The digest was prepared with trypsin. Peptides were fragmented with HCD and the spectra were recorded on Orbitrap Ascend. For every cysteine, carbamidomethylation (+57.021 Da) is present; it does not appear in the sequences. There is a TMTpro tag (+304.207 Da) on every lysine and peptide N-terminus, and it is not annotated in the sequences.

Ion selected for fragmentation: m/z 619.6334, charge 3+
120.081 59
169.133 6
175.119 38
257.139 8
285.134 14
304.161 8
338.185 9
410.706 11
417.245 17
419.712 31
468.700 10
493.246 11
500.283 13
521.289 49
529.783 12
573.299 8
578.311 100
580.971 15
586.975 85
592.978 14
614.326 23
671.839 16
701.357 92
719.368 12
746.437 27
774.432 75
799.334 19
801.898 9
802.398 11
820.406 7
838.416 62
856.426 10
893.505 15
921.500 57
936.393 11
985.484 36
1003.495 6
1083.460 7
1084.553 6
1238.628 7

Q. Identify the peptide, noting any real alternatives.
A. {"TDGPVFHSNT[Phospho]LER": "near certain, 99%"}

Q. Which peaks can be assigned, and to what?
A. 120.081: Imm-F, 175.119: y1, 257.139: internal-FH-CO, 285.134: internal-FH, 304.161: y2, 417.245: y3, 419.712: y7-H3PO4 2+, 468.700: y7 2+, 493.246: y8-H3PO4 2+, 500.283: y4-H3PO4, 521.289: b2, 529.783: b7 2+, 573.299: b8 2+, 578.311: b3, 586.975: precursor-H3PO4 3+, 614.326: y5-H3PO4, 671.839: b10-H3PO4 2+, 701.357: y6-H3PO4, 746.437: a5, 774.432: b5, 799.334: y6, 838.416: y7-H3PO4, 893.505: a6, 921.500: b6, 936.393: y7, 985.484: y8-H3PO4, 1083.460: y8, 1084.553: y9-H3PO4, 1238.628: y11-H3PO4

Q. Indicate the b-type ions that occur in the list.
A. b2, b3, b5, b6, b7 and b8.

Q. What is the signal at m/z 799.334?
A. The m/z 799.334 peak is y6, meaning the last 6 residues (SNTLER), charge 1+.